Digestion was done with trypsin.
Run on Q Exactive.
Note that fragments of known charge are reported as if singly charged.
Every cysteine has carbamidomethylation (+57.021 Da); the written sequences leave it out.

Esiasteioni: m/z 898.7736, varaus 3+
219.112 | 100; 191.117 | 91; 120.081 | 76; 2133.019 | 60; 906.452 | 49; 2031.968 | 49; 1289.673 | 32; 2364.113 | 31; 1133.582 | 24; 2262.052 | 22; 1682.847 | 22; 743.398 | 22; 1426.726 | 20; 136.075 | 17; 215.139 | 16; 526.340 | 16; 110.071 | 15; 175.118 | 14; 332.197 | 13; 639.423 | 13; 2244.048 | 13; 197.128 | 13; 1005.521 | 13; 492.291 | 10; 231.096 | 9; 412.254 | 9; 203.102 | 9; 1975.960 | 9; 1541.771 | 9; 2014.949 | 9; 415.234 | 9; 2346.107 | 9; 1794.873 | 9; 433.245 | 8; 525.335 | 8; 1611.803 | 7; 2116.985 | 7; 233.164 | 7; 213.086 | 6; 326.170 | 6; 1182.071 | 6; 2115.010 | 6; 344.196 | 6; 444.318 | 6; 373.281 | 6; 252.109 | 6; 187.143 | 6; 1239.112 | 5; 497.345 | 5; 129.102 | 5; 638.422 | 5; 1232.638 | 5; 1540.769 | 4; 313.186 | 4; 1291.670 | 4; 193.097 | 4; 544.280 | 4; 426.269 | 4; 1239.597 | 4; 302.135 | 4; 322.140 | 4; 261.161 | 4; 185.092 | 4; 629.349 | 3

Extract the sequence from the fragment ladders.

The precursor is at m/z 898.7736, its charge is 3+, and its neutral mass is 2693.299 Da.

The y series is read from the C-terminus and starts from water plus a proton (19.018):
y1 175.118: +156.100 = R
y(n) 492.291: +317.173 = a stretch that the mass alone does not identify
y(n) 629.349: +137.058 = H
y(n) 743.398: +114.049 = possibly N, or G + G
y(n) 906.452: +163.054 = Y
y(n) 1005.521: +99.069 = V
y(n) 1133.582: +128.061 = Q
y(n) 1232.638: +99.056 = V
y(n) 1289.673: +57.035 = G
y(n) 1426.726: +137.053 = H
y(n) 1540.769: +114.043 = N
y(n) 1611.803: +71.034 = A
y(n) 1682.847: +71.044 = A
y(n) 2031.968: +349.121 = a stretch that the mass alone does not identify
y(n) 2133.019: +101.051 = T
y(n) 2262.052: +129.033 = E
Taking the last y ion from MH+ leaves 432.25 = a stretch that the mass alone does not identify

Stepping through the b ions from the N-terminus, beginning from a proton (1.007):
b2 219.112: +218.105 = tentatively A + F, order unknown
b3 332.197: +113.085 = L/I
b4 433.245: +101.048 = T

Sequence with mass gaps: (218.105 Da)LTET(349.121 Da)AANHGVQVY(114.049 Da)H(317.173 Da)R. Read L as L or I.

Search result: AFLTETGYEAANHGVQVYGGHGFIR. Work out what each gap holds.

218.105 = AF (calculated 218.106)
349.121 = GYE (calculated 349.127)
114.049 = GG (calculated 114.043)
317.173 = GFI (calculated 317.174)
The whole peptide comes to 2693.299 Da, against 2693.299 measured.

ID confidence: very high
Assignments: 175.118 = y1 | 492.291 = y4 | 629.349 = y5 | 743.398 = y7 | 906.452 = y8 | 1005.521 = y9 | 1133.582 = y10 | 1232.638 = y11 | 1289.673 = y12 | 1426.726 = y13 | 1540.769 = y14 | 1611.803 = y15 | 1682.847 = y16 | 2031.968 = y19 | 2133.019 = y20 | 2262.052 = y21 | 1182.071 = y22(2+) | 219.112 = b2 | 332.197 = b3 | 433.245 = b4 | 1794.873 = y17-17 | 2014.949 = y19-17 | 2115.010 = y20-18 | 2244.048 = y21-18 | 2346.107 = y22-17 | 415.234 = b4-18 | 544.280 = b5-18 | 191.117 = a2 | 187.143 = internal LT-28 | 197.128 = internal LT-18 | 203.102 = internal TE-28 | 213.086 = internal TE-18 | 215.139 = internal LT | 231.096 = internal TE | 233.164 = internal FL-28 | 252.109 = internal NH | 261.161 = internal FL | 322.140 = internal TGY | 110.071 = immonium H | 120.081 = immonium F | 136.075 = immonium Y